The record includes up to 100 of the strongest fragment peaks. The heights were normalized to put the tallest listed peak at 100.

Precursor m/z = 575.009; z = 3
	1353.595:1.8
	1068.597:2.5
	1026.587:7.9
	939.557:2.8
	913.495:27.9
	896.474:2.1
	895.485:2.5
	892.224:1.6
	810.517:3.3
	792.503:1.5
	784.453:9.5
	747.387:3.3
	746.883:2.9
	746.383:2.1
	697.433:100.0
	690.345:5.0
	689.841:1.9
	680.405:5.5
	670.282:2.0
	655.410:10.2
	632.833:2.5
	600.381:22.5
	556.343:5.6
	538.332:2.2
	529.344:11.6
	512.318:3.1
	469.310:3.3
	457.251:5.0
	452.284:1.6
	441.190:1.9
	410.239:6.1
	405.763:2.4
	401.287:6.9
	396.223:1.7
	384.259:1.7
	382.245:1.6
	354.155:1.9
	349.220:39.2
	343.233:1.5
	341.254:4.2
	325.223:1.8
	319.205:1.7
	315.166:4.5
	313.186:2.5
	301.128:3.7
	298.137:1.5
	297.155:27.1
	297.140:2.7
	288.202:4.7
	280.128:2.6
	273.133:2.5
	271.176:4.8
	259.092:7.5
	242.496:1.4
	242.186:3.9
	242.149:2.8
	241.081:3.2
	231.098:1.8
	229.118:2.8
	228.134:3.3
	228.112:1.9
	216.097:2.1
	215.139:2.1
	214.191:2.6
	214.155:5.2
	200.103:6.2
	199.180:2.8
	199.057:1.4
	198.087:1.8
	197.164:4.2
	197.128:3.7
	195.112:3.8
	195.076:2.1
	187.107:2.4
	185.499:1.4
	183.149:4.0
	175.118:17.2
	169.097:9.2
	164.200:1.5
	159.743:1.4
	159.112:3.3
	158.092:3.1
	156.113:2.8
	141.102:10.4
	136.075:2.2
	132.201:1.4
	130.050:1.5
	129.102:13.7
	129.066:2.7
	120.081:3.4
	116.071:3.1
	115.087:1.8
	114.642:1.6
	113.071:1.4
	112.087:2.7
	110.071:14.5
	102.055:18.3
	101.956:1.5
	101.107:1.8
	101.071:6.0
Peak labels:
101.071,immonium Q
101.107,a1
102.055,immonium E
112.087,immonium R-NH3
141.102,int. PA-CO
158.092,y1-NH3
159.112,int. SV-CO
169.097,int. PA
175.118,y1
187.107,int. SV
198.087,int. QS-H2O
200.103,int. AQ
214.155,int. QI-CO
214.191,a2
216.097,int. QS
228.134,int. VQ
229.118,int. VE
231.098,int. EE-CO
241.081,int. EE-H2O
242.149,int. QI
242.186,b2
259.092,int. EE
271.176,y2-NH3
288.202,y2
297.155,int. PAQ
313.186,int. AQI
315.166,int. VQS
319.205,b6-H2O 2+
341.254,b3
349.220,y6 2+
384.259,y3-NH3
401.287,y3
405.763,y7 2+
410.239,int. LPAQ
452.284,b4-NH3
457.251,b8 2+
469.310,b4
512.318,y4-NH3
529.344,y4
538.332,b5-H2O
556.343,b5
600.381,y5
655.410,b6
680.405,y6-NH3
697.433,y6
784.453,b7
810.517,y7
895.485,b8-H2O
896.474,b8-NH3
913.495,b8
939.557,y8
1026.587,b9
1068.597,y9
Rank 1: KIVQSVEELPAQIIR
Match probability: 99%
PTMs: none; Molecular formula: C77H135N21O23; Calculated monoisotopic mass: 1722.0040 Da; Backbone bonds with an ion: 13 of 14; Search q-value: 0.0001; From protein: Protein quiver (Bm2228, A0A4E9F650); Order taken from the database: K1-I2

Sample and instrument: Origin (species): Brugia malayi. Sample details: material: whole worms; time: adult male; treatment: PNGase F deglycosylation in 18O water; extract: total tryptic peptides (no enrichment). Protein digestion was performed with trypsin. These spectra were measured on Q Exactive.